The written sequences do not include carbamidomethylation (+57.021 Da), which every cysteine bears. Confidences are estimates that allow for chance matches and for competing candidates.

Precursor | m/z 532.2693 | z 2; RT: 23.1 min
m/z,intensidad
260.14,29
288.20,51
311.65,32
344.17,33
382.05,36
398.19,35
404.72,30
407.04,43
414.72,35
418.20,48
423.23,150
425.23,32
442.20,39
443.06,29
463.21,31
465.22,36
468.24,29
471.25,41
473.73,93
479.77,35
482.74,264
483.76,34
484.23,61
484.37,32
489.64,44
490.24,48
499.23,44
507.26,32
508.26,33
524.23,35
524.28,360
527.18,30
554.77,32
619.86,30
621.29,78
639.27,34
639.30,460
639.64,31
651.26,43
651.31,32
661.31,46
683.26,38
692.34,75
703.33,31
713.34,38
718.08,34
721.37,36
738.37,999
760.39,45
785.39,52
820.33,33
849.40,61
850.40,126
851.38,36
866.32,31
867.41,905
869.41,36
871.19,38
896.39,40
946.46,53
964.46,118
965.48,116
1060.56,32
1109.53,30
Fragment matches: {"423.23": "y(3)", "524.28": "y(4)", "639.30": "y(5)", "738.37": "y(6)", "867.41": "y(7)", "964.46": "y(8)", "482.74": "y(8)++", "425.23": "b(4)", "507.26": "y(4)-NH3", "621.29": "y(5)-H2O", "849.40": "y(7)-H2O", "946.46": "y(8)-H2O", "473.73": "y(8)-H2O++"}
Interpretation: VPEVDTFTR
P(correct): 99%
Other candidates: none close
PTMs: none
Error: -9.9 ppm
Bond coverage: 6 of 8
Order not shown by the fragments: F7-R9

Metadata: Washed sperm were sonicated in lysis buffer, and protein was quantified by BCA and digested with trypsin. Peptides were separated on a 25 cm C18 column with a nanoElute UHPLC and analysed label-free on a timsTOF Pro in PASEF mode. Sample details: organism: Macaca fascicularis; material: sperm. Digestion: trypsin. Which instrument? timsTOF Pro.